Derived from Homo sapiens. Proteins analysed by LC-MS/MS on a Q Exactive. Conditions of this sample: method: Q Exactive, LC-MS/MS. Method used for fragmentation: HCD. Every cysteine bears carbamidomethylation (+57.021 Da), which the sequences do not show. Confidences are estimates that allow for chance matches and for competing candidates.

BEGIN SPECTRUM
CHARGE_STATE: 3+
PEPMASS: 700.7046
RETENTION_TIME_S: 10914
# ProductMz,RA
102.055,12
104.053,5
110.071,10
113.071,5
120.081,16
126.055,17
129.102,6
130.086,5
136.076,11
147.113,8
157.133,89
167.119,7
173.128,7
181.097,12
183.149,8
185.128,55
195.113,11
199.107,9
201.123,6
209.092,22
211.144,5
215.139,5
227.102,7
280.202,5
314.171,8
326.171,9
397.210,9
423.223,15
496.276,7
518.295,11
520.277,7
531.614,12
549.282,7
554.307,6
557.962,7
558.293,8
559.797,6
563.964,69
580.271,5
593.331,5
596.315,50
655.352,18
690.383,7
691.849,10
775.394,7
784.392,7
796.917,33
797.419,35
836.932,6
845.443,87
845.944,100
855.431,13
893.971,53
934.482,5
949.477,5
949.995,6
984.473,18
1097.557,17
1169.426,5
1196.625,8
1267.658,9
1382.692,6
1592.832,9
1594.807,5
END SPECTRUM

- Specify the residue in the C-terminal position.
  Glutamate (E).

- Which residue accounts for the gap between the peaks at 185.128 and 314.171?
  The gap amounts to 129.043; the matching residue is glutamate (E) at residue mass 129.043.

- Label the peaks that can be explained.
  518.295: y4, 655.352: y5 +H, 784.392: y6 +E, 855.431: y7 +A, 984.473: y8 +E, 1097.557: y9 +I, 549.282: y9^2, 1196.625: y10 +V, 1267.658: y11 +A, 1382.692: y12 +D, 691.849: y12^2, 1592.832: y14 +PL, 796.917: y14^2, 845.443: y15^2 +P, 893.971: y16^2 +P, 596.315: y16^3, 185.128: b2 +AI, 314.171: b3 +E, 836.932: y15-NH3^2, 949.477: y17-H2O^2, 167.119: b2-H2O, 157.133: a2, 183.149: PL-CO internal, 195.113: PP internal, 199.107: EP-CO internal, 209.092: EP-H2O internal, 211.144: PL internal, 215.139: TL internal, 227.102: EP internal, 326.171: PLD internal, 397.210: PLDA internal, 423.223: PPLD internal, 496.276: PLDAV internal, 520.277: PPPLD internal, 593.331: PPLDAV internal, 102.055: immonium E, 110.071: immonium H, 797.419: y14^2 iso1, 845.944: y15^2 iso1

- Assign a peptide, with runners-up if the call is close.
  1) AIEPPPLDAVIEAEHTLRE (prob. 99%)